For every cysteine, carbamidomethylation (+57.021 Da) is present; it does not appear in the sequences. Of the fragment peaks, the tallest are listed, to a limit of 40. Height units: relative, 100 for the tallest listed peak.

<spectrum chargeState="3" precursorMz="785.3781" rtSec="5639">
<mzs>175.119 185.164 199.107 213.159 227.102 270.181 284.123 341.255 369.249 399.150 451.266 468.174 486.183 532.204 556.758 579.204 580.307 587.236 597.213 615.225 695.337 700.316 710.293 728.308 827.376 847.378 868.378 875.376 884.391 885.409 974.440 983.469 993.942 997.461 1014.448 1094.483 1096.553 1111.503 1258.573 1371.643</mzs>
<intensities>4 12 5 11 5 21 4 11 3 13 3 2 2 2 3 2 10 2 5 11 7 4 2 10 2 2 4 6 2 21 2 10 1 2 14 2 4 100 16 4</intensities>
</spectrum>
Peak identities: y1 +R (175.12) | y3 +YL (451.27) | y4 +E (580.31) | y5 +D (695.34) | y6 +W(+3.99) (885.41) | y7 +E (1014.45) | y8 +P (1111.50) | y9 +F (1258.57) | b2 +VL (213.16) | b3 +G (270.18) | b4 +V (369.25) | b10 (983.47) | b11 +L (1096.55) | y6-NH3 (868.38) | y8-NH3 (1094.48) | a2 (185.16) | a4 (341.26) | internal PE-CO (199.11) | internal PE (227.10) | internal PGE (284.12) | internal PGED (399.15) | internal PGEDS (486.18) | internal PEW(+3.99)D (532.20) | internal PGEDSE (615.23)
Proposed peptides:
* VLGVPGEDSELFPEW(+3.99)DEYLR: 0.90
Chemical formula: C107H156N24O36
Monoisotopic mass: 2353.1114 Da
Explained intensity: 85%
Bond coverage: 12 of 19
Taxon: Sordaria macrospora
Observed mass: 2353.112 Da
Order taken from the database: V1-L2, P5-E10, Y18-L19

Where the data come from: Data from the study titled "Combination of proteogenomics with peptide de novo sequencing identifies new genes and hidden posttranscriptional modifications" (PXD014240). Derived from Sordaria macrospora. Sample details: strain: R19027 (wild type); genotype: wild type; genome: PRJNA391581; material: mycelium; time: 7 days; medium: BMM liquid medium; method: trypsin digestion, pH 8. The proteins were cleaved with trypsin.